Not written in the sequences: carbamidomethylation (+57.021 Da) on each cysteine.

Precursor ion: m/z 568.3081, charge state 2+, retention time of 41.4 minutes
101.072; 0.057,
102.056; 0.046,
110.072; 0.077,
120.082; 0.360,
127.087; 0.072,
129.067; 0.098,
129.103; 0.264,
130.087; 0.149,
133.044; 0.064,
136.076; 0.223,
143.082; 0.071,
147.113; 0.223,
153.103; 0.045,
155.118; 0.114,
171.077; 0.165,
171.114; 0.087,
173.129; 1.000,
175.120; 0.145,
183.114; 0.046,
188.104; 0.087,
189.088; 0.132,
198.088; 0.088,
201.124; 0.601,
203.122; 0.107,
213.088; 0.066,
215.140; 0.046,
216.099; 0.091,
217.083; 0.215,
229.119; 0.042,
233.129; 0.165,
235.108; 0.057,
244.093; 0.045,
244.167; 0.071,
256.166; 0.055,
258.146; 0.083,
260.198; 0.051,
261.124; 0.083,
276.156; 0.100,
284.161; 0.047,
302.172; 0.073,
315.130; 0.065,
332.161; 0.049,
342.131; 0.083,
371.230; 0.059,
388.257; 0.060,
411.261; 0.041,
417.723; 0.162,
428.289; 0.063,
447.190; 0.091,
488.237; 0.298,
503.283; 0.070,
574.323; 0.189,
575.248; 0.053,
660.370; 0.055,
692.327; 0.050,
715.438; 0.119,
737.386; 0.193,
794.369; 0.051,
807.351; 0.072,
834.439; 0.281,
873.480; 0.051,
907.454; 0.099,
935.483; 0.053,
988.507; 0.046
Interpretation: SLTPYADQLK
Posterior probability: 99%
Modifications: none; Calculated mass: 1134.5921 Da; Precursor error: +8.4 ppm; Intensity explained: 57%; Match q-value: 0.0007; Protein match: Apolipoprotein A-IV (APOA4, F6RZ27); Residues: 181-190; Protein's organism: Equus caballus; Termini: one end was not made by the enzyme
Fragment annotation: {"y1 +K": 147.113, "y2 +L": 260.198, "y3 +Q": 388.257, "y4 +D": 503.283, "y5 +A": 574.323, "y6 +Y": 737.386, "y7 +P": 834.439, "y7(2+)": 417.723, "y8 +T": 935.483, "b2 +SL": 201.124, "b3 +T": 302.172, "y1-H2O": 129.103, "y1-NH3": 130.087, "y3-NH3": 371.230, "b2-H2O": 183.114, "b3-H2O": 284.161, "a2": 173.129, "int LT": 215.140, "int DQ-CO": 216.099, "int PY-CO": 233.129, "int YA": 235.108, "int DQ": 244.093, "int PY": 261.124, "int ADQ": 315.130, "int PYA": 332.161, "int PYAD": 447.190, "int PYADQ": 575.248, "immonium Q": 101.072, "immonium Y": 136.076}

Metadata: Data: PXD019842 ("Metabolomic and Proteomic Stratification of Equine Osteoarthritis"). Sample source (organism): Equus caballus. Conditions of this sample: material: synovial fluid; extract: ProteoMiner depleted. Proteins were proteolysed with trypsin. The instrument used was Q Exactive.